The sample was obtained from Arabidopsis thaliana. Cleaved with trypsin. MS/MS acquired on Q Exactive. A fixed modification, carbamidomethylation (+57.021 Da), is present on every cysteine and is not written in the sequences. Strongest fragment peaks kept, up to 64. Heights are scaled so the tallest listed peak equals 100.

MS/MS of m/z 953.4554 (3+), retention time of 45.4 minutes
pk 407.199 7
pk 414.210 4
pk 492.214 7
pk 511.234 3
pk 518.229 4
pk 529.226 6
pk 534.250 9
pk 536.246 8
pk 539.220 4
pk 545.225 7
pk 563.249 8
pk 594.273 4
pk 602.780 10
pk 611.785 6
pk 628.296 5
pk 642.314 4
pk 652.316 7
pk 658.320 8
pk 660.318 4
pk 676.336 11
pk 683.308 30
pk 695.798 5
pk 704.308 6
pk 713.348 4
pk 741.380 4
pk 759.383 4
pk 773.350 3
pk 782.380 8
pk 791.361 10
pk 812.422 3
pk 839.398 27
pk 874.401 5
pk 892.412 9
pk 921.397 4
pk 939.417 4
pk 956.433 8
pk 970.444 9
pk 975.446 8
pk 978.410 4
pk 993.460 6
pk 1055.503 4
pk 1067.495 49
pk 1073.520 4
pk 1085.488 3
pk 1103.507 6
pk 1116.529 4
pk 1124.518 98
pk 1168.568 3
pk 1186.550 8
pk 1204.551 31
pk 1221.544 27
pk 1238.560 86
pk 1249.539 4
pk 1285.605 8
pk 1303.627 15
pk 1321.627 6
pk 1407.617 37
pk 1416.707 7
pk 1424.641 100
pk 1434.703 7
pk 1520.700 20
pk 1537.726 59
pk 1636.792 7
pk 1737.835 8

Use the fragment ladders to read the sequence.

The precursor's neutral mass is 2857.344 Da, given m/z 953.4554 and charge 3+.

In the y series, reading runs from the C-terminus and begins at water plus a proton (19.018):
y? 407.199: +388.181 = unidentified residues
y? 536.246: +129.047 = E
y? 683.308: +147.062 = F
y? 782.380: +99.072 = V
y? 839.398: +57.018 = G
y? 970.444: +131.046 = M
y? 1067.495: +97.051 = P
y? 1124.518: +57.023 = G
y? 1238.560: +114.042 = N
y? 1424.641: +186.081 = W
y? 1537.726: +113.085 = L/I
y? 1636.792: +99.066 = V
y? 1737.835: +101.043 = T
Subtracting the last y ion from MH+: 1120.52 = unidentified residues

Stepping through the b ions from the N-terminus, beginning from a proton (1.007):
b? 492.214: +491.207 = unidentified residues
b? 563.249: +71.035 = A
b? 676.336: +113.087 = L/I
b? 791.361: +115.025 = D
b? 892.412: +101.051 = T
b? 993.460: +101.048 = T
b? 1321.627: +328.167 = unidentified residues
b? 1434.703: +113.076 = L/I

The complement of y 1737.835 lies 128.06 from b 993.460: Q

The steps fix [491.207 Da]ALDTTQTVLWNGPMGVFE[388.181 Da], where a mass stands for residues that they leave open. Mass does not tell L from I, so L stands for either.

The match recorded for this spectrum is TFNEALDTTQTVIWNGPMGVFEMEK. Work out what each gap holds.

491.207 Da is TFNE, whose residues add up to 491.202.
388.181 Da is MEK, whose residues add up to 388.178.
The peptide's calculated mass is 2857.330 Da.

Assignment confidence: 0.99
Annotated peaks:
y3	407.20
b4	492.21
y4-H2O	518.23
y9++	534.25
y4	536.25
b5	563.25
b6-H2O	658.32
b6	676.34
y5	683.31
y12-NH3++	704.31
b7-H2O	773.35
y6	782.38
b7	791.36
y7	839.40
b8-H2O	874.40
b8	892.41
y8	970.44
b9-H2O	975.45
b9	993.46
y9	1067.50
b10-H2O	1103.51
y10	1124.52
b11-H2O	1204.55
y11-NH3	1221.54
y11	1238.56
b12-H2O	1303.63
b12	1321.63
y12-NH3	1407.62
b13-H2O	1416.71
y12	1424.64
b13	1434.70
y13-NH3	1520.70
y13	1537.73
y14	1636.79
y15	1737.84